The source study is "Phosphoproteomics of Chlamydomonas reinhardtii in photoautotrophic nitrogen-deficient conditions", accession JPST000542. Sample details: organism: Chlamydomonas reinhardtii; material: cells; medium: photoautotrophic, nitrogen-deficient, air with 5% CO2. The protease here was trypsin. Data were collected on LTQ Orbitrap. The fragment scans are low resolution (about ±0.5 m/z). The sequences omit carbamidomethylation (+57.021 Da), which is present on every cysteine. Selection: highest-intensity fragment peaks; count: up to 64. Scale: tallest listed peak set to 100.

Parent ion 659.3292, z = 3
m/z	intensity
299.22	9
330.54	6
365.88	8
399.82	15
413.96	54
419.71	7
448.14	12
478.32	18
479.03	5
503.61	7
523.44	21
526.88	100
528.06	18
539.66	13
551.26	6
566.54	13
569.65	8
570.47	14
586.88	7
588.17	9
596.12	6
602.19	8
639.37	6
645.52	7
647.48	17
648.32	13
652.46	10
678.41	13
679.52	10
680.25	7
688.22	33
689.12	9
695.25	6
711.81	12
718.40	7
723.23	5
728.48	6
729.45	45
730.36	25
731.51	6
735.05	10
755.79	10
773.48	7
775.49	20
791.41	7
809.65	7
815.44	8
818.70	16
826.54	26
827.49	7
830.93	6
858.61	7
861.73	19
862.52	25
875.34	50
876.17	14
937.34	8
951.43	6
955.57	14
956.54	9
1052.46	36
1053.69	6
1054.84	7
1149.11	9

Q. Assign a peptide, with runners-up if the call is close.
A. RPTPAHS[Phospho]PPPGAGGLATSPK
Match confidence: 95%
Could also be: RPT[Phospho]PAHSPPPGAGGLATSPK, 5%

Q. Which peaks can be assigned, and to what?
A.
  413.96 b8-H3PO4++
  478.32 y11++
  523.44 b5
  526.88 y12++
  539.66 b11-H3PO4++
  566.54 y13-H2O++
  588.17 b11++
  652.46 b13++
  678.41 y15-H3PO4++
  688.22 b15-H3PO4++
  718.40 y15-H2O++
  728.48 b15-H2O++
  729.45 b7-H3PO4
  826.54 b8-H3PO4
  861.73 y19-H3PO4++ or y18++
  955.57 y11
  956.54 y11 M+1
  1052.46 y12